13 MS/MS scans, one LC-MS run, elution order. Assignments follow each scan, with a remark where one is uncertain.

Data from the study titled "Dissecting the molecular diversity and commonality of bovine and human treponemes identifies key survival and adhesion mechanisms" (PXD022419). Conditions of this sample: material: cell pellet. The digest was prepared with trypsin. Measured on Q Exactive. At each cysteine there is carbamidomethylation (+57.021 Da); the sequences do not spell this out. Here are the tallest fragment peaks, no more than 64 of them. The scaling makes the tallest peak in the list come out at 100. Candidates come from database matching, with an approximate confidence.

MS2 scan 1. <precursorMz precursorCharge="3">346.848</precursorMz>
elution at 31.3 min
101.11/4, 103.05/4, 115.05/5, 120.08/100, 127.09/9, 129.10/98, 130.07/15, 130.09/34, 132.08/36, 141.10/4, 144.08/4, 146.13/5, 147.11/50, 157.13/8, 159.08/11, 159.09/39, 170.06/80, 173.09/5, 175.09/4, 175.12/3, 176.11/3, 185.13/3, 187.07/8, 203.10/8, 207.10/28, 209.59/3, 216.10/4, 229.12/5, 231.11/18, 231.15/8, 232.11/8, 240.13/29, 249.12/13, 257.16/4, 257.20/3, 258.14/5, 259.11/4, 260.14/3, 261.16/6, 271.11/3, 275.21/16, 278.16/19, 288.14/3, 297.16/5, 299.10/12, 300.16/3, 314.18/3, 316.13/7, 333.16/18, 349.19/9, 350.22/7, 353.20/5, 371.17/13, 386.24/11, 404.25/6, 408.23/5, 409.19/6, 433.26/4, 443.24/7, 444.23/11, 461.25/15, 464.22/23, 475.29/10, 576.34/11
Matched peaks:
- y1+ +K, 147.11
- y2+ +K, 275.21
- y3+ +E, 404.25
- y4+ +A, 475.29
- y5+ +T, 576.34
- b2+ +WE, 316.13
- y1-H2O+, 129.10
- y1-NH3+, 130.09
- y2-H2O+, 257.20
- y3-H2O+, 386.24
- y6-H2O++, 353.20
- a2+, 288.14
- immonium K, 101.11
- immonium F, 120.08
- immonium W, 159.09
Call: WEFTAEKK, probability 99%
Formula: C49H71N11O14
Cleavages seen: 6 of 7
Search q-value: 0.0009
Order not shown by the fragments: W1-E2
Looks chimeric with: KQGFIDAMK, 3+, precursor 346.52. Ions: b2+ 257.16, y2+ 278.16, b3+ 314.18, y3+ 349.19, b4+ 461.25, y4+ 464.22

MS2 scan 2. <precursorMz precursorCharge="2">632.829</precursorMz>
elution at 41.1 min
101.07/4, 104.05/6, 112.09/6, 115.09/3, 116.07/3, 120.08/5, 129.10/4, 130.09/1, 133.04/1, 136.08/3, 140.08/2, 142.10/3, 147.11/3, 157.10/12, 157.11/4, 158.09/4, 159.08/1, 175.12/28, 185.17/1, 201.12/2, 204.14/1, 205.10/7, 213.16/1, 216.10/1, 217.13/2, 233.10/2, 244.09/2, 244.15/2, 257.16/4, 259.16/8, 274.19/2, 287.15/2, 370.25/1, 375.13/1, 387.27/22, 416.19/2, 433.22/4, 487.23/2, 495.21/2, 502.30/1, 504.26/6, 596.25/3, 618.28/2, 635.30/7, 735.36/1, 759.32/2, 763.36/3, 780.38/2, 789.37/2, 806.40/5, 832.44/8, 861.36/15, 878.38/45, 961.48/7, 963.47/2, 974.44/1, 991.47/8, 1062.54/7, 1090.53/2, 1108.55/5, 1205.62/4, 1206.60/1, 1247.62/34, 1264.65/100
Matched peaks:
- y1+ +R, 175.12
- y2+ +V, 274.19
- y3+ +I, 387.27
- y4+ +D, 502.30
- y7+ +AMQ, 832.44
- y8+ +E, 961.48
- y9+ +F, 1108.55
- b3+ +RFE, 433.22
- b4+ +A, 504.26
- b5+ +M, 635.30
- b6+ +Q, 763.36
- b7+ +D, 878.38
- b8+ +I, 991.47
- b9+ +V, 1090.53
- y1-H2O+, 157.11
- y1-NH3+, 158.09
- y2-NH3+, 257.16
- y3-NH3+, 370.25
- b2-NH3+, 287.15
- b3-NH3+, 416.19
- b4-NH3+, 487.23
- b5-NH3+, 618.28
- b7-NH3+, 861.36
- b8-NH3+, 974.44
- a6+, 735.36
- a8+, 963.47
- a9+, 1062.54
- p+, 1264.65
- int IV-CO, 185.17
- int IV, 213.16
- int QD-CO, 216.10
- int QD, 244.09
- int MQD, 375.13
- immonium Q, 101.07
- immonium M, 104.05
- immonium R-NH3, 112.09
- immonium F, 120.08
Call: RFEAMQDIVR, probability 99%
Formula: C54H89N17O16S
Cleavages seen: 9 of 9
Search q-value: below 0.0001
Source protein: Valine--tRNA ligase (valS, A0A0B7H1N8)
Order not shown by the fragments: none

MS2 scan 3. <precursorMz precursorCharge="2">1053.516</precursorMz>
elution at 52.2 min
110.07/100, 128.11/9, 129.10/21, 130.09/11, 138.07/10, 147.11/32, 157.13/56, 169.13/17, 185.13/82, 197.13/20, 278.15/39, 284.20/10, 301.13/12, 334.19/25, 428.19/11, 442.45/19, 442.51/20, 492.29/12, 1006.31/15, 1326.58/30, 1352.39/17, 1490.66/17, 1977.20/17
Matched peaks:
- y1+ +K, 147.11
- y2+ +M, 278.15
- y4+ +TI, 492.29
- y12+, 1326.58
- b2+ +AI, 185.13
- b3+ +V, 284.20
- y1-H2O+, 129.10
- y1-NH3+, 130.09
- a2+, 157.13
- int VP-CO, 169.13
- int VP, 197.13
- int HY, 301.13
- int PVH, 334.19
- immonium H, 110.07
Call: AIVPVHYAGVSCNMDTIMK, probability 90%
Formula: C91H148N24O27S3
Cleavages seen: 6 of 18
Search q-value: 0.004
Source protein: dTDP-4-amino-4,6-dideoxygalactose transaminase (rffA, A0AAE6ITN6)
Order not shown by the fragments: A1-I2, P4-Y7, A8-D15, T16-I17

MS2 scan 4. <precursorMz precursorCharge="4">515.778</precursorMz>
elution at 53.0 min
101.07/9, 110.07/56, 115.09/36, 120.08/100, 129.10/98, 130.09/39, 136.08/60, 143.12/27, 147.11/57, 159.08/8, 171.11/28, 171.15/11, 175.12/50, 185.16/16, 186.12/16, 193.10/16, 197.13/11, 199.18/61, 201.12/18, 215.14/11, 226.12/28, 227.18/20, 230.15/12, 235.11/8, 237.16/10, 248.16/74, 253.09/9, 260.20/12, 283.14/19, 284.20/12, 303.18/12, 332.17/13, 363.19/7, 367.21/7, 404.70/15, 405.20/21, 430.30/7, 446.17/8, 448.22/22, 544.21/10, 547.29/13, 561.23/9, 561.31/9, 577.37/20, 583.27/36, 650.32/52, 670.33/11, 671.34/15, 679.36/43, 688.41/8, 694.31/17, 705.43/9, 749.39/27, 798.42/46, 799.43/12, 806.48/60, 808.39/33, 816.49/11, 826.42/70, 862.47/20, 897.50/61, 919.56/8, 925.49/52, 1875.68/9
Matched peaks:
- y1+ +K, 147.11
- y2+ +T, 248.16
- y3+ +D, 363.19
- y5+ +GY, 583.27
- y7+ +PQ, 808.39
- y7++, 404.70
- b6+, 679.36
- b7+ +F, 826.42
- b8+ +V, 925.49
- y1-H2O+, 129.10
- y1-NH3+, 130.09
- y2-H2O+, 230.15
- y6-NH3+, 694.31
- b5-NH3+, 547.29
- b7-NH3++, 405.20
- b10-H2O++, 561.31
- a8+, 897.50
- int LT-H2O, 197.13
- int LT, 215.14
- int PQ, 226.12
- int HD, 253.09
- int PQG, 283.14
- int PQGYD, 561.23
- immonium Q, 101.07
- immonium H, 110.07
- immonium F, 120.08
- immonium Y, 136.08
Call: KANLHDFVLTLPQGYDTK, probability 90%
Formula: C94H146N24O28
Cleavages seen: 8 of 17
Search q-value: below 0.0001
Source protein: ABC transporter ATP-binding protein (FUT82_04295, A0A0B7GTA9)
Order not shown by the fragments: K1-D6, L9-L11, P12-Q13, G14-Y15

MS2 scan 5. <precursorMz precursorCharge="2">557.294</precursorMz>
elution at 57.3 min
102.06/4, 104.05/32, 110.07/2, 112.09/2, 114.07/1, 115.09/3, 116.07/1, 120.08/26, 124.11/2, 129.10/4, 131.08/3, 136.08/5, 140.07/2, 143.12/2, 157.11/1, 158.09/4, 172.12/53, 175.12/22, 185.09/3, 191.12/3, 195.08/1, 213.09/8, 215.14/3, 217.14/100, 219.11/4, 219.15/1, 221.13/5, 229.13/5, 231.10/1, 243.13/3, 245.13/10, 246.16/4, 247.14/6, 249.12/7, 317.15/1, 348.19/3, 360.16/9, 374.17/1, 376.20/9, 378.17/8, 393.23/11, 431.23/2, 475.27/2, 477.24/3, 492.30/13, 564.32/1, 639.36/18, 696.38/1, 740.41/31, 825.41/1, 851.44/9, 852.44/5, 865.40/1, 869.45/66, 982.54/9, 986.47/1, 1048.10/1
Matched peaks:
- y1+ +R, 175.12
- y2+ +A, 246.16
- y3+ +F, 393.23
- y4+ +V, 492.30
- y5+ +F, 639.36
- y6+ +T, 740.41
- y7+ +E, 869.45
- y8+ +I, 982.54
- b2+ +MI, 245.13
- b3+ +E, 374.17
- y1-H2O+, 157.11
- y1-NH3+, 158.09
- y2-NH3+, 229.13
- y3-NH3+, 376.20
- y4-NH3+, 475.27
- y7-H2O+, 851.44
- a2+, 217.14
- int FA-CO, 191.12
- int ET-H2O, 213.09
- int IE-CO, 215.14
- int FA, 219.11
- int FV-CO, 219.15
- int TF-CO, 221.13
- int ET, 231.10
- int IE, 243.13
- int FV, 247.14
- int TF, 249.12
- int TFV, 348.19
- int ETF-H2O, 360.16
- int ETF, 378.17
- int ETFV, 477.24
- immonium E, 102.06
- immonium M, 104.05
- immonium R-NH3, 112.09
- immonium F, 120.08
Call: MIETFVFAR, probability 99%
Formula: C52H80N12O13S
Cleavages seen: 8 of 8
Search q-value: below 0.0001
Source protein: Putative xanthine dehydrogenase accessory factor (FUT82_13425, A0A0B7GRS8)
Order not shown by the fragments: none

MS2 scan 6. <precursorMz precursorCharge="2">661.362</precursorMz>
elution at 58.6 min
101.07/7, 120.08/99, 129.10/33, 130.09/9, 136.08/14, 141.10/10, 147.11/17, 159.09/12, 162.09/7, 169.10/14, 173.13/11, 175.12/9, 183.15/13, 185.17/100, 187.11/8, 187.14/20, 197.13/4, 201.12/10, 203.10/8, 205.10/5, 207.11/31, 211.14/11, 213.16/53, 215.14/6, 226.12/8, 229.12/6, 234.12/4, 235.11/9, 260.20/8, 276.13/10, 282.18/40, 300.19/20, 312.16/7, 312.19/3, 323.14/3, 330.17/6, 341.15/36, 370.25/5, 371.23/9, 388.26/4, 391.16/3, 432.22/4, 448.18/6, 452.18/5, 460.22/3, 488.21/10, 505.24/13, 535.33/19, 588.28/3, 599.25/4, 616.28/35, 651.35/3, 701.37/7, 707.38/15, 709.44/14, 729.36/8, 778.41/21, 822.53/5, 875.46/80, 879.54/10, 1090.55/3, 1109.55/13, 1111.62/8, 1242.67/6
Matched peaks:
- y1+ +K, 147.11
- y2+ +I, 260.20
- y3+ +Q, 388.26
- y4+ +F, 535.33
- y6+ +GD, 707.38
- y7+ +A, 778.41
- y8+ +P, 875.46
- b2+ +IV, 213.16
- b3+ +S, 300.19
- y1-H2O+, 129.10
- y1-NH3+, 130.09
- y3-H2O+, 370.25
- y3-NH3+, 371.23
- b3-H2O+, 282.18
- a2+, 185.17
- int PA-CO, 141.10
- int PA, 169.10
- int VS, 187.11
- int SF-CO, 207.11
- int PAG, 226.12
- int SF, 235.11
- int FQ, 276.13
- int PAGD, 341.15
- int DFQ, 391.16
- int GDFQ, 448.18
- int PAGDF, 488.21
- int PAGDFQ, 616.28
- immonium Q, 101.07
- immonium F, 120.08
Call: IVSFPAGDFQIK, probability 99%
Formula: C63H96N14O17
Cleavages seen: 9 of 11
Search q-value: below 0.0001
Order not shown by the fragments: I1-V2, G7-D8

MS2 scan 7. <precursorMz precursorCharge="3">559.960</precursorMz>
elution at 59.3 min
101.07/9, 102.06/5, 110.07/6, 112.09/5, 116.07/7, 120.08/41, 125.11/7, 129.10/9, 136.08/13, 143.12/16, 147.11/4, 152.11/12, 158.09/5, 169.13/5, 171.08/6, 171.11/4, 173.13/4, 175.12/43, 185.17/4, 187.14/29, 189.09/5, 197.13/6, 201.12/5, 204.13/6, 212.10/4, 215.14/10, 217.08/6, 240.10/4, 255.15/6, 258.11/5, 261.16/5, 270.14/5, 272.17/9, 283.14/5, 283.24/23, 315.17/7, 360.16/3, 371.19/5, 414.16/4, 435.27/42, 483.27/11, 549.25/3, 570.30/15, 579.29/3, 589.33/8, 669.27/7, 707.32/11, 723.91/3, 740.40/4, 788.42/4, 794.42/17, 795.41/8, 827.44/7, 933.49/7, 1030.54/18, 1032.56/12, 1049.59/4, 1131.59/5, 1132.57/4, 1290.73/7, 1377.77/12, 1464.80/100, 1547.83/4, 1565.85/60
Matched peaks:
- y1+ +R, 175.12
- y2+ +P, 272.17
- y4+ +PN, 483.27
- y5+ +S, 570.30
- y7+ +GI, 740.40
- y8+ +S, 827.44
- b2+ +GI, 171.11
- y1-NH3+, 158.09
- y2-NH3+, 255.15
- a2+, 143.12
- int QEL, 371.19
- immonium Q, 101.07
- immonium E, 102.06
- immonium R-NH3, 112.09
- immonium F, 120.08
- immonium Y, 136.08
Call: GIFYQELSGISPNPR, probability 85% or another sequence or form, probability 15%
Formula: C76H116N20O23
Cleavages seen: 7 of 14
Order not shown by the fragments: G1-I2, F3-L7, G9-I10, P12-N13
Looks chimeric with: LTSSLQVRPFDFIR, 3+, precursor 560.32. Ions: b2+ 215.14, y3+ 435.27, y6+ 794.42, y8+ 1049.59, y10+ 1290.73, y11+ 1377.77, y12+ 1464.80, y13+ 1565.85

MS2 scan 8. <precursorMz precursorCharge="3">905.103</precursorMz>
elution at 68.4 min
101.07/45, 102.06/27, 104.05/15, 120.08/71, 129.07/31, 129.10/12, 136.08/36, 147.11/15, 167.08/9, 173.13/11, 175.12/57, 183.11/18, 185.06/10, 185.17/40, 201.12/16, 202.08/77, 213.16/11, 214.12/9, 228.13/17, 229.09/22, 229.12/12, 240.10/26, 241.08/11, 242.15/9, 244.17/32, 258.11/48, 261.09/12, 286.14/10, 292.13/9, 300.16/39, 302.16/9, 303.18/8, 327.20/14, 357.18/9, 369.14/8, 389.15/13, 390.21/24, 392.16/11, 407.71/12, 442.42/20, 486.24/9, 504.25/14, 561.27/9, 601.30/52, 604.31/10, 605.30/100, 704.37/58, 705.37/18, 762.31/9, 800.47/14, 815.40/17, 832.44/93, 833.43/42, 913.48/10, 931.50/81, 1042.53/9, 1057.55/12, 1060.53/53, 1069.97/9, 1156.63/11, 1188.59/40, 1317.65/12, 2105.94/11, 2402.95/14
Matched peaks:
- y1+ +R, 175.12
- y2+ +Q, 303.18
- y3+ +S, 390.21
- y4+ +N, 504.25
- y5+ +T, 605.30
- y6+ +V, 704.37
- y7+ +Q, 832.44
- y8+ +V, 931.50
- y9+ +E, 1060.53
- y10+ +Q, 1188.59
- y11+ +E, 1317.65
- b2+ +LV, 213.16
- b3+ +N, 327.20
- b5+ +NY, 604.31
- y4-H2O+, 486.24
- y7-NH3+, 815.40
- y7-H2O++, 407.71
- y8-H2O+, 913.48
- y9-H2O+, 1042.53
- a2+, 185.17
- int SL-CO, 173.13
- int SL-H2O, 183.11
- int SL, 201.12
- int NS, 202.08
- int VN, 214.12
- int VQ, 228.13
- int NN, 229.09
- int EQ-H2O, 240.10
- int EQ, 258.11
- int ME, 261.09
- int GFS, 292.13
- int QEV, 357.18
- int EQM, 389.15
- int NNY, 392.16
- immonium Q, 101.07
- immonium E, 102.06
- immonium M, 104.05
- immonium F, 120.08
- immonium Y, 136.08
Call: LVNNYGFSLEQMEQEVQVTNSQR, probability 99%
Formula: C115H181N33O41S
Cleavages seen: 14 of 22
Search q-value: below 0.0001
Source protein: N-6 DNA methylase (FUT82_08430, A0A0B7H098)
Order not shown by the fragments: L1-V2, N4-Y5, G6-M12

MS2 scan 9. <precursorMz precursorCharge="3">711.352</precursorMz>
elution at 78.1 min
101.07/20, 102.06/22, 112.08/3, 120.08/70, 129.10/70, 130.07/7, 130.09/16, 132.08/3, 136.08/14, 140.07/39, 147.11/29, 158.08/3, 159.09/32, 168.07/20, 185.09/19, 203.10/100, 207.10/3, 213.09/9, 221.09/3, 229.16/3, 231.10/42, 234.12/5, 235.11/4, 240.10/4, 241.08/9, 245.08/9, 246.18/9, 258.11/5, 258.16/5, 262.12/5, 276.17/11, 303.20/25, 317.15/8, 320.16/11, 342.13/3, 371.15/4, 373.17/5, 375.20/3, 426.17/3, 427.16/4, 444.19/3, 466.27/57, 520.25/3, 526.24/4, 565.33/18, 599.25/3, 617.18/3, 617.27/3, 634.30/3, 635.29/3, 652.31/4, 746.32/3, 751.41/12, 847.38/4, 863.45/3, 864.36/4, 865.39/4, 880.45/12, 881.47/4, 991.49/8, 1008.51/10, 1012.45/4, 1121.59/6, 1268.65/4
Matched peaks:
- y1+ +K, 147.11
- y2+ +V, 246.18
- y3+ +G, 303.20
- y4+ +Y, 466.27
- y5+ +V, 565.33
- y6+ +W, 751.41
- y7+ +E, 880.45
- y8+ +Q, 1008.51
- y9+ +L, 1121.59
- y10+ +F, 1268.65
- b2+ +TE, 231.10
- b7+, 864.36
- y1-H2O+, 129.10
- y1-NH3+, 130.09
- y2-NH3+, 229.16
- y8-NH3+, 991.49
- b2-H2O+, 213.09
- b3-H2O+, 342.13
- a2+, 203.10
- int YG, 221.09
- int NF-CO, 234.12
- int QE-H2O, 240.10
- int ED, 245.08
- int QE, 258.11
- int NF, 262.12
- int FK, 276.17
- int VYG, 320.16
- int NFL, 375.20
- int QEW-H2O, 426.17
- int QEW, 444.19
- immonium Q, 101.07
- immonium E, 102.06
- immonium F, 120.08
- immonium Y, 136.08
- immonium W, 159.09
Call: TEEDFKNFLQEWVYGVK, probability 99%
Formula: C100H142N22O30
Cleavages seen: 11 of 16
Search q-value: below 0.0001
Order not shown by the fragments: T1-E2, E3-N7

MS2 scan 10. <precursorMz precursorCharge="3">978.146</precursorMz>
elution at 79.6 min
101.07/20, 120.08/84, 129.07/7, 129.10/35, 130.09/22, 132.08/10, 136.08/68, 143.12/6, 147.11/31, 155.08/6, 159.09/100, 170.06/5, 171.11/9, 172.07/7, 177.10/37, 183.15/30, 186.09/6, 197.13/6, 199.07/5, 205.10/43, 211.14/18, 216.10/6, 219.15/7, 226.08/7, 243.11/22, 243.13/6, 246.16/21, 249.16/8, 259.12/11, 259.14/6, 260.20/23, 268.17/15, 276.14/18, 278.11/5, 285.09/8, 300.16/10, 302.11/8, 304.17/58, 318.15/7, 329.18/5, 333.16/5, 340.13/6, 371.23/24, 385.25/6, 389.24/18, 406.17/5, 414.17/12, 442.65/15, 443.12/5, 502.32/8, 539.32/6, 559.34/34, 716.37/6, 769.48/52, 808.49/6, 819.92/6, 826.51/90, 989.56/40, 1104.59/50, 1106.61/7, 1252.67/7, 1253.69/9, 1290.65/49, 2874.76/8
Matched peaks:
- y1+ +K, 147.11
- y2+ +L, 260.20
- y3+ +E, 389.24
- y4+ +I, 502.32
- y5+ +G, 559.34
- y7+ +PL, 769.48
- y7++, 385.25
- y8+ +G, 826.51
- y9+ +Y, 989.56
- y10+ +D, 1104.59
- b2+ +GF, 205.10
- b3+ +V, 304.17
- y1-H2O+, 129.10
- y1-NH3+, 130.09
- y3-H2O+, 371.23
- y8-H2O+, 808.49
- a2+, 177.10
- int GA, 129.07
- int LG-CO, 143.12
- int GP, 155.08
- int LG, 171.11
- int NG, 172.07
- int PL-CO, 183.15
- int GQ, 186.09
- int PL, 211.14
- int QS, 216.10
- int QN, 243.11
- int EI, 243.13
- int GPL, 268.17
- int FQ, 276.14
- int YGG, 278.11
- int GIE, 300.16
- int WD, 302.11
- int YGP, 318.15
- int YGGQ, 406.17
- immonium Q, 101.07
- immonium F, 120.08
- immonium Y, 136.08
- immonium W, 159.09
Call: GFVFQSSEIYGGQNGAWDYGPLGIELK, probability 90%
Formula: C136H194N32O41
Cleavages seen: 11 of 26
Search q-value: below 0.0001
Order not shown by the fragments: G1-F2, F4-W17, P21-L22

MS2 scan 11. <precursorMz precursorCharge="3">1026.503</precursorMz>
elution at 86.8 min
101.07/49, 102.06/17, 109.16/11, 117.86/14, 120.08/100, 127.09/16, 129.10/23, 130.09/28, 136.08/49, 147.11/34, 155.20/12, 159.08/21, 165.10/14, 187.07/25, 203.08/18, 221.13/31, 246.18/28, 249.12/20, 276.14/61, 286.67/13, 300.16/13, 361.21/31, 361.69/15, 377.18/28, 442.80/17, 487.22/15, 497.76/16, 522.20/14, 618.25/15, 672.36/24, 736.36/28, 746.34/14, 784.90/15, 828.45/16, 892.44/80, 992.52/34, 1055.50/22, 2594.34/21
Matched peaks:
- y1+ +K, 147.11
- y2+ +V, 246.18
- y3+ +D, 361.21
- y6+ +DIM[Oxidation], 736.36
- y8+ +GV, 892.44
- y9+ +Y, 1055.50
- b2+ +AM, 203.08
- b6+, 618.25
- y1-H2O+, 129.10
- y1-NH3+, 130.09
- y6-CH4SO+, 672.36
- y8-CH4SO+, 828.45
- a3+, 276.14
- int DA-CO, 159.08
- int DA, 187.07
- int TF-CO, 221.13
- int TF, 249.12
- int LGE, 300.16
- int TFQ, 377.18
- immonium Q, 101.07
- immonium E, 102.06
- immonium F, 120.08
- immonium Y, 136.08
Call: AMTDAQFQLVTFQLGEELYGVDIM[Oxidation]DVK, probability 90%
Formula: C137H213N31O45S2
Cleavages seen: 8 of 26
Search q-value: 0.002
Source protein: Chemotaxis protein CheW (cheW, A0A0B7GQA5)
Order not shown by the fragments: A1-M2, T3-Q6, F7-L18, G20-V21, D22-M24

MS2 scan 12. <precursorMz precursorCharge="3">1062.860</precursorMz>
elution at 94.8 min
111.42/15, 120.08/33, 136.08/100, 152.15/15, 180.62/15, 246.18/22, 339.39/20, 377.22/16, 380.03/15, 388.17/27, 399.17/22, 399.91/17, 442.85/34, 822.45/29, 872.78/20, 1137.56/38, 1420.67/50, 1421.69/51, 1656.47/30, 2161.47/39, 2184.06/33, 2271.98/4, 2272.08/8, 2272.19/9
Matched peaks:
- y2+ +VK, 246.18
- y3+ +M, 377.22
- y7+, 822.45
- y10+ +DEA, 1137.56
- y12+ +PW, 1420.67
- int LCN, 388.17
- int PWD, 399.17
- immonium F, 120.08
- immonium Y, 136.08
Call: ILCNLIGEYVELGEYPWDEAFLGQMVK, probability 60% or another sequence or form, probability 40%

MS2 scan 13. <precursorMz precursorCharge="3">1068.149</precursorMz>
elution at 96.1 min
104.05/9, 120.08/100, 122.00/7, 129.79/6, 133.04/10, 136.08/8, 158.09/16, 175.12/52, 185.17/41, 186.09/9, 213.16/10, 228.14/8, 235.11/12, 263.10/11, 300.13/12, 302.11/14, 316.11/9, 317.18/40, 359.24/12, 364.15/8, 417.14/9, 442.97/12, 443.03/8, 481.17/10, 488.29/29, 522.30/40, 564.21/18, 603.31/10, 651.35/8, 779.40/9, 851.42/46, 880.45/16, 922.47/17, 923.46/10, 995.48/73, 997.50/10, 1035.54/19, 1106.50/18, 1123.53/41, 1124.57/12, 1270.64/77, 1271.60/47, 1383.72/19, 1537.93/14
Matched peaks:
- y1+ +R, 175.12
- y4+ +SLF, 522.30
- y5+ +E, 651.35
- y6+ +Q, 779.40
- y7+ +T, 880.45
- y8+ +D, 995.48
- y9+ +Q, 1123.53
- b2+ +NA, 186.09
- b3+ +N, 300.13
- y5-H2O++, 317.18
- y9-NH3+, 1106.50
- a2+, 158.09
- int AY, 235.11
- int FD, 263.10
- int DW, 302.11
- int DFT, 364.15
- int DWD, 417.14
- int FDWD, 564.21
- immonium F, 120.08
- immonium C(cam), 133.04
- immonium Y, 136.08
Call: NANSGAYAVFDWDFTCIFQDTQESLFR, probability 90%
Formula: C144H200N36O46S
Cleavages seen: 9 of 26
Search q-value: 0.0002
Source protein: phosphoserine phosphatase (FUT82_00625, A0A0B7GUH7)
Order not shown by the fragments: N1-A2, S4-F18, S24-F26
Looks chimeric with: VIFDMTGVTALNIASAMNGEELATFDELAR, 3+, precursor 1067.20. Ions: b2+ 213.16, y3+ 359.24, y4+ 488.29, y5+ 603.31, y7+ 851.42, y8+ 922.47, y9+ 1035.54